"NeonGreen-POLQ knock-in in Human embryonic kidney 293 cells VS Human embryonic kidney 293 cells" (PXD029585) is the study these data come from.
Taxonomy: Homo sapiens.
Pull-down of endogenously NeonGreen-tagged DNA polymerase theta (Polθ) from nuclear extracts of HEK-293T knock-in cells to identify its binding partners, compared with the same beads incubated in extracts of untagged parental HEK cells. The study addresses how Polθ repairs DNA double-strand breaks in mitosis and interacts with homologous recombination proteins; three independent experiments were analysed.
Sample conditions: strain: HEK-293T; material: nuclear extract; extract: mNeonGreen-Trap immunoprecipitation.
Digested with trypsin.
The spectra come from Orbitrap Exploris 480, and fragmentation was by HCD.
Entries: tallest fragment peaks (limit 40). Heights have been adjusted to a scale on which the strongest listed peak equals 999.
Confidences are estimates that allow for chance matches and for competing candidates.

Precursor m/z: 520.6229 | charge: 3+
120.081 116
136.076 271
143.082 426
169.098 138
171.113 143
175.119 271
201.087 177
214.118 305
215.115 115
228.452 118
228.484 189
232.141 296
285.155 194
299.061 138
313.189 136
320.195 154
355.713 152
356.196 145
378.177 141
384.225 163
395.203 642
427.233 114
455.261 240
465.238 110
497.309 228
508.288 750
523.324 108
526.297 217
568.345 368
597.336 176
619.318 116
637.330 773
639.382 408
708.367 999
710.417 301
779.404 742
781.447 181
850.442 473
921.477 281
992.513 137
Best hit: LGLAAAAAAAAAELYGR (0.99)
Mods: none
Error: +0.1 ppm
Matched intensity: 78%
Cleavages seen: 12 of 16
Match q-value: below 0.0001
Protein: Zinc finger protein ZIC 5 (ZIC5, Q96T25)
Observed mass: 1558.847 Da
Order not shown by the fragments: L1-G2, L3-A6
Identified fragments: Y immonium = 136.076; internal AA = 143.082; b2 = 171.113; y1 = 175.119; internal AE = 201.087; internal AAA = 214.118; y2-NH3 = 215.115; y2 = 232.141; internal AAAA = 285.155; internal GLAA = 313.189; y3-NH3 = 378.177; y3 = 395.203; b6 = 497.309; y4 = 508.288; b7 = 568.345; y5-H2O = 619.318; y5 = 637.330; b8 = 639.382; y6 = 708.367; b9 = 710.417; y7 = 779.404; y8 = 850.442; y9 = 921.477; y10 = 992.513